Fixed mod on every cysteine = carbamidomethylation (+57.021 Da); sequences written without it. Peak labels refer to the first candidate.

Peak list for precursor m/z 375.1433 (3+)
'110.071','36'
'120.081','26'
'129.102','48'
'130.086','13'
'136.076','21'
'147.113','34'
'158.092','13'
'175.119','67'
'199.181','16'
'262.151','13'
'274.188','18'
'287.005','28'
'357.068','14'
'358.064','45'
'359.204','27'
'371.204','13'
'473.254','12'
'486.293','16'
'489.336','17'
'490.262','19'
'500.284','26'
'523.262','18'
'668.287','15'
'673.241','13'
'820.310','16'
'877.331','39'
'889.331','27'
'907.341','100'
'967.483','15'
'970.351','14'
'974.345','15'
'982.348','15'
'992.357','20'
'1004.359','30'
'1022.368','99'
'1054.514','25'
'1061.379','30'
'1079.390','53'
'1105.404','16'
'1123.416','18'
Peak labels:
907.341	y8
1022.368	y9
1004.359	b9
889.331	b8
1123.416	precursor
820.310	y7
Best match: TDSPDM(+15.99)PEDT, 75%

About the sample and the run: The sample was taken from Mus musculus. Recorded for this sample: material: testis; genotype: wild type; time: adult; extract: immunoprecipitate. Digestion of the proteins employed trypsin. The spectra were recorded on Q Exactive. Peaks come from MaxQuant's processed lists, in which most multiply charged fragments are given as 1+.